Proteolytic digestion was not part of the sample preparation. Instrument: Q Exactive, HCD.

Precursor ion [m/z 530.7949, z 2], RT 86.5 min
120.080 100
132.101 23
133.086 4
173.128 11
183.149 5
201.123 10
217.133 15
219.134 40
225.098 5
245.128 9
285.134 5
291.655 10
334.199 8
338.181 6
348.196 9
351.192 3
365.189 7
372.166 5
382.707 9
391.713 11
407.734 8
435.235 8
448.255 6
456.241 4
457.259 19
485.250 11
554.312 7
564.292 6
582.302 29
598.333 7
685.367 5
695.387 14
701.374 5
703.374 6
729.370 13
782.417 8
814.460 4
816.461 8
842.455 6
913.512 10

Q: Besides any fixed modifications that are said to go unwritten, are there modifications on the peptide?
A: No reportable modification.

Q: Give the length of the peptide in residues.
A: Peptide length = 9 residues.

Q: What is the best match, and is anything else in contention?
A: FPLSHFLSL, 99%

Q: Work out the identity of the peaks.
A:
132.101,y1 +L
219.134,y2 +S
703.374,y6
816.461,y7 +L
913.512,y8 +P
457.259,y8++
245.128,b2 +FP
582.302,b5 +LSH
291.655,b5++
729.370,b6 +F
365.189,b6++
842.455,b7 +L
201.123,y2-H2O
598.333,y5-H2O
685.367,y6-H2O
448.255,y8-H2O++
564.292,b5-H2O
456.241,b8-H2O++
217.133,a2
701.374,a6
814.460,a7
225.098,int(SH)
285.134,int(HF)
338.181,int(LSH)
372.166,int(SHF)
435.235,int(PLSH)
485.250,int(LSHF)
695.387,int(PLSHFL)
120.080,immonium F

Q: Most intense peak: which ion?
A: That's immonium F at m/z 120.080, in other words the immonium ion of phenylalanine.

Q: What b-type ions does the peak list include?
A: b2, b5, b6 and b7.

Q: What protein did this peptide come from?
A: 26S proteasome non-ATPase regulatory subunit 1 (PSMD1, Q99460), residues 773 to 781.

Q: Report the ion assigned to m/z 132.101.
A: The ion y1 accounts for m/z 132.101: the last residue (L), charge 1+.